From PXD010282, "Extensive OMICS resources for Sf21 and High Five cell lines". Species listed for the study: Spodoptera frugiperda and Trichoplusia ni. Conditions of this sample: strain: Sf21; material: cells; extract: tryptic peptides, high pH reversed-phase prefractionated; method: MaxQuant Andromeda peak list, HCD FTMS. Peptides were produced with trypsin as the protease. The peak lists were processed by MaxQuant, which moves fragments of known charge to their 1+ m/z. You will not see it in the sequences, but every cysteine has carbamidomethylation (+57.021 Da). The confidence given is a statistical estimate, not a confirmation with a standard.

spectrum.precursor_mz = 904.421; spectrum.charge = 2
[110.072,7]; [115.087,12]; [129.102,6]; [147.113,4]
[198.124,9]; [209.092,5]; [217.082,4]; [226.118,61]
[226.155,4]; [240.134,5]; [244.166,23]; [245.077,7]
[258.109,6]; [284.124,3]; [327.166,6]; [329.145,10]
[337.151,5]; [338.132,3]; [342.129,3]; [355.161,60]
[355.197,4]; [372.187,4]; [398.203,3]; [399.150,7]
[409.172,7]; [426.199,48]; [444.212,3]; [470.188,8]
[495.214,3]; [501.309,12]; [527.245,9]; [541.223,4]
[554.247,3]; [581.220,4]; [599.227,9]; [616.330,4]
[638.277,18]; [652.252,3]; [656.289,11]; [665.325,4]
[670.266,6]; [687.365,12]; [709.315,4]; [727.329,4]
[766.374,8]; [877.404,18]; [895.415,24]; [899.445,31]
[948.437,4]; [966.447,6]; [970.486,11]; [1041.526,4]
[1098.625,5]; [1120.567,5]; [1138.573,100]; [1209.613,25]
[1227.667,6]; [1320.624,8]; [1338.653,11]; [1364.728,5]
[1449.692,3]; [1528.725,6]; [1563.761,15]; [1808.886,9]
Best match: DEPQEAPAAPDADKEPK
Conf.: 0.99
Modifications: none
Elemental formula: C76H118N20O31
Intensity explained: 77%
Backbone bonds with an ion: 12 of 16
Measured neutral mass: 1806.827 Da
Marked peaks:
m/z 147.113: y1
m/z 244.166: y2
m/z 616.330: y5
m/z 687.365: y6
m/z 899.445: y8
m/z 970.486: y9
m/z 1041.526: y10
m/z 1138.573: y11
m/z 1209.613: y12
m/z 1338.653: y13
m/z 1563.761: y15
m/z 245.077: b2
m/z 342.129: b3
m/z 470.188: b4
m/z 599.227: b5
m/z 670.266: b6
m/z 129.102: y1-H2O
m/z 226.155: y2-H2O
m/z 355.197: y3-H2O
m/z 1120.567: y11-H2O
m/z 1449.692: y14-NH3
m/z 581.220: b5-H2O
m/z 652.252: b6-H2O
m/z 709.315: b14-H2O++
m/z 217.082: a2
m/z 895.415: p-H2O++
m/z 198.124: int. PQ-CO
m/z 226.118: int. PQ
m/z 240.134: int. APA
m/z 258.109: int. QE
m/z 284.124: int. APD
m/z 329.145: int. QEA
m/z 337.151: int. EPQ-H2O
m/z 355.161: int. EPQ
m/z 399.150: int. PDAD
m/z 426.199: int. PQEA
m/z 444.212: int. ADKE
m/z 527.245: int. PDADK
m/z 656.289: int. PDADKE